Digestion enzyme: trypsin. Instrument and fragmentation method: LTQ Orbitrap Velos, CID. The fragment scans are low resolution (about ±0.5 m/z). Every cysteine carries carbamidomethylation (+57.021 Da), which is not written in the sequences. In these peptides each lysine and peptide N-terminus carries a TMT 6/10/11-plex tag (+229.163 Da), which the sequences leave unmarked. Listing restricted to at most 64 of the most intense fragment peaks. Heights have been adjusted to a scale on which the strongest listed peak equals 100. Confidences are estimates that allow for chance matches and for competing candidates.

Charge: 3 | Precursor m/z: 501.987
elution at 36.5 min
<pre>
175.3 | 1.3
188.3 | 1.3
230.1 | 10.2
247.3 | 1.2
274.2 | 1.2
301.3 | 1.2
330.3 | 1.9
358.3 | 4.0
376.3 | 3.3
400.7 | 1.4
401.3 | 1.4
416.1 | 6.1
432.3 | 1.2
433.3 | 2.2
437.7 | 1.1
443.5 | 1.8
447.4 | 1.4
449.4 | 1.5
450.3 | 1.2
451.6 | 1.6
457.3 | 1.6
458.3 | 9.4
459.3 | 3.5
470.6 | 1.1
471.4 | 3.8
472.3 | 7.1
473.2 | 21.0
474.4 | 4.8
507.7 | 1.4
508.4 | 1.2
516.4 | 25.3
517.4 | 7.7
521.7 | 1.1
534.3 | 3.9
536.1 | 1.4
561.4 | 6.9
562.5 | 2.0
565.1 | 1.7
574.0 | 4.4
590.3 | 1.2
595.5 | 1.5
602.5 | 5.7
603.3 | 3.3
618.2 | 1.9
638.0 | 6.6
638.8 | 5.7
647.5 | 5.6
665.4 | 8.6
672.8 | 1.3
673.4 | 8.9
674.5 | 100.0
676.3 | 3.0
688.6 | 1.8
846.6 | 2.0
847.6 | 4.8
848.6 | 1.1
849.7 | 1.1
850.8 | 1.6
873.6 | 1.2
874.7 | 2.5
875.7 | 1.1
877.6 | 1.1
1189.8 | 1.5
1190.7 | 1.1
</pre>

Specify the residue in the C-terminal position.
It is lysine (K).

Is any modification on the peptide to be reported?
No.

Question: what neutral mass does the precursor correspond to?
A neutral mass of 1502.939 Da follows from (m/z − 1.00728) × 3.

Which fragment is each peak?
- 376.3: y1 +K
- 433.3: y2 +G
- 561.4: y4 +AG
- 674.5: y5 +I
- 516.4: y6 2+ +K
- 574.0: y7 2+ +D
- 602.5: y8 2+ +G
- 473.2: b3 +AGD
- 416.1: b4 2+ +K
- 474.4: b3 13C
- 562.5: y4 13C

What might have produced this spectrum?
AGDKIAGGK [99%]

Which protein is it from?
Geranylgeranyl diphosphate reductase, chloroplastic (PECAL_3P24310, A0A8J2WL41), residues 327 to 335 (other genes whose proteins hold it: 1).

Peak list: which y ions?
y1, y2, y4, y5, y6, y7 and y8.

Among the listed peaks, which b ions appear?
b3 and b4.